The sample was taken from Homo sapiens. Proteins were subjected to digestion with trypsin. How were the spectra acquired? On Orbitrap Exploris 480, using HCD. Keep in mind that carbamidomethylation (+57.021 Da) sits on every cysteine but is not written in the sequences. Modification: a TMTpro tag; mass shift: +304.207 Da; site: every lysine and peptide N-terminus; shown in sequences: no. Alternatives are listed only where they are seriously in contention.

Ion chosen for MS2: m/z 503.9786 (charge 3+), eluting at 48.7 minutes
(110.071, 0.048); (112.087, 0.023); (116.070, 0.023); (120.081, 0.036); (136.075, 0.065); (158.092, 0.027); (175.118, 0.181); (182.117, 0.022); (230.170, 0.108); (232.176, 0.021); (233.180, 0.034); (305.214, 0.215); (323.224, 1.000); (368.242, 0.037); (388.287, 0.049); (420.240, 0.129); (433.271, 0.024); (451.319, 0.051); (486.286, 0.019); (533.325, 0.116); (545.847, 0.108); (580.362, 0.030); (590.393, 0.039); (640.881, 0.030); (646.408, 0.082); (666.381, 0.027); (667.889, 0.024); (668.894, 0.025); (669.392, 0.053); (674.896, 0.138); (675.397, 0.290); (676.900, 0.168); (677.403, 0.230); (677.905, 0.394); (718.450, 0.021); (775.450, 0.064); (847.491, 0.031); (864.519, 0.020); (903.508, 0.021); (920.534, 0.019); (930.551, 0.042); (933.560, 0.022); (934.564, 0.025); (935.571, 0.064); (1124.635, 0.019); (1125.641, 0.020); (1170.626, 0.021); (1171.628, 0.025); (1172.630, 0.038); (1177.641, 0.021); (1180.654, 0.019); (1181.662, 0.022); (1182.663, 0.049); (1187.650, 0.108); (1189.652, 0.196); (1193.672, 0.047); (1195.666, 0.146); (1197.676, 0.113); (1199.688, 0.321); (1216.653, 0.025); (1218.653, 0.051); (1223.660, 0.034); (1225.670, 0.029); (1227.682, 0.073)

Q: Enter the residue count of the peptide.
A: It has 7 residues.

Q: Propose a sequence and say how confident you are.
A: DLLEQKR
Probability correct: 99%

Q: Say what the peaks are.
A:
112.087	imm(R-NH3)
158.092	y1-NH3
175.118	y1
305.214	tag ion
368.242	y3^2+
420.240	b1
533.325	b2
545.847	y6^2+
590.393	y2-NH3
646.408	b3
718.450	y3-NH3
775.450	b4
847.491	y4-NH3
864.519	y4
903.508	b5

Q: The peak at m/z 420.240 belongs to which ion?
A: Ion b1 is the peak at m/z 420.240: the first residue (D), charge 1+.

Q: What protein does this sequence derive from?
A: HLA class II histocompatibility antigen, DR beta 3 chain (HLA-DRB3, P79483), residues 95 to 101.

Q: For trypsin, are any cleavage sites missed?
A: Yes, 1; the enzyme did not cut after K6.